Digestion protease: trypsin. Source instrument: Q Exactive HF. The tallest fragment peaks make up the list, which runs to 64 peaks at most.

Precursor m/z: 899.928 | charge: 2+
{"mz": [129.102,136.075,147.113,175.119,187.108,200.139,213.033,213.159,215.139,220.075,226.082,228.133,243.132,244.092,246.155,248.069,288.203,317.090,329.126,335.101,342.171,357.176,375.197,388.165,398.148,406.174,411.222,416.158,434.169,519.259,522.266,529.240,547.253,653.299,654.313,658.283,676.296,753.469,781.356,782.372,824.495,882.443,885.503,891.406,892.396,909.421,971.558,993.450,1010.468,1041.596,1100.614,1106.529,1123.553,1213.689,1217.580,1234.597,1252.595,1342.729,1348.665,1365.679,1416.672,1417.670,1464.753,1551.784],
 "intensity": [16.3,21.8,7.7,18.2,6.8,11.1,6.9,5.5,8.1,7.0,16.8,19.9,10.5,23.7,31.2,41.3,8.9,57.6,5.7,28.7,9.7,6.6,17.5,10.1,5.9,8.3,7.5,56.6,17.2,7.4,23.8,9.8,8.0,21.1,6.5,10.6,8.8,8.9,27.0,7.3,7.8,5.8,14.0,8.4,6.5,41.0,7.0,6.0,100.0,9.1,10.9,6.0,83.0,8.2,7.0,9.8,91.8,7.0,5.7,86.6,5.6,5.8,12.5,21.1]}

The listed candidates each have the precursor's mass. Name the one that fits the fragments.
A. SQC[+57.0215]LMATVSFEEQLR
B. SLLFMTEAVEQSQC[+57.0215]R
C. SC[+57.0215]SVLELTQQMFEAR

Answer C: SC[+57.0215]SVLELTQQMFEAR.

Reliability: 99%
Interpreted peaks: 175.119 is y1, 187.108 is SV internal, 213.159 is VL internal, 215.139 is LT internal, 220.075 is a2, 243.132 is LE internal, 246.155 is y2, 248.069 is b2, 317.090 is b3-H2O, 335.101 is b3, 375.197 is y3, 388.165 is QQM internal, 406.174 is a4, 416.158 is b4-H2O, 434.169 is b4, 519.259 is a5, 522.266 is y4, 529.240 is b5-H2O, 547.253 is b5, 653.299 is y5, 658.283 is b6-H2O, 676.296 is b6, 781.356 is y6, 891.406 is prec-NH3++, 892.396 is y7-NH3, 909.421 is y7, 993.450 is y8-NH3, 1010.468 is y8, 1106.529 is y9-NH3, 1123.553 is y9, 1252.595 is y10, 1365.679 is y11, 1464.753 is y12, 1551.784 is y13